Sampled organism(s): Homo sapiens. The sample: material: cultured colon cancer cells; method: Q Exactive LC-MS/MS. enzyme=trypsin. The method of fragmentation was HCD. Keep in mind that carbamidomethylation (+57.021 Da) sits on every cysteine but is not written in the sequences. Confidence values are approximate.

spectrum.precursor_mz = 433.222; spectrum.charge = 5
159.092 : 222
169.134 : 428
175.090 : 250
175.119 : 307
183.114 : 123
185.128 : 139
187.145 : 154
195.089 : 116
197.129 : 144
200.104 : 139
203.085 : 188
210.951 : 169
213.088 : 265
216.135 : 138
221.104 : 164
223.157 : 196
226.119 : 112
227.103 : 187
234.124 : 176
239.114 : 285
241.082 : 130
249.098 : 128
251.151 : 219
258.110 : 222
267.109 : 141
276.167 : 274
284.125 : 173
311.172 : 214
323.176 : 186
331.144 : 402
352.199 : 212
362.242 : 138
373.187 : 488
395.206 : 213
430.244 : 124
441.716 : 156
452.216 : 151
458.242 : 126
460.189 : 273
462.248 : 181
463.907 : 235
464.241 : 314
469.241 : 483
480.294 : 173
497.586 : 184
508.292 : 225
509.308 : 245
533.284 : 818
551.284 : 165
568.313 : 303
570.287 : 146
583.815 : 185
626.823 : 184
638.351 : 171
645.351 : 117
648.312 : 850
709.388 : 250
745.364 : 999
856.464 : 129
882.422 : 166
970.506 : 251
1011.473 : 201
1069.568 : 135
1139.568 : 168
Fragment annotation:
ion	m/z
y1	175.119
y2	276.167
y3	462.248
y4	533.284
y5	648.312
y6	745.364
y6(2+)	373.187
y7	882.422
y7(2+)	441.716
y8	1011.473
y9	1139.568
y9(2+)	570.287
y10(2+)	626.823
y11(3+)	463.907
y12(3+)	497.586
y14(3+)	568.313
b2	203.085
b3	331.144
b4	460.189
a2	175.090
internal AQ	200.104
internal PD	213.088
internal TH-H2O	221.104
internal HL-CO	223.157
internal TH	239.114
internal EH-H2O	249.098
internal HL	251.151
internal QE	258.110
internal EH	267.109
internal PDA	284.125
internal LTH	352.199
internal KEH	395.206
internal THLK	480.294
internal HLKE	508.292
immonium W	159.092
y11(3+) 13C	464.241
Proposed peptide: MAQEVLTHLKEHPDAWTR
Posterior probability: 99%
Molecular formula: C95H148N28O28S; Calculated monoisotopic mass: 2161.0739 Da; Neutral mass: 2161.074 Da; Order taken from the database: M1-A2, V5-L6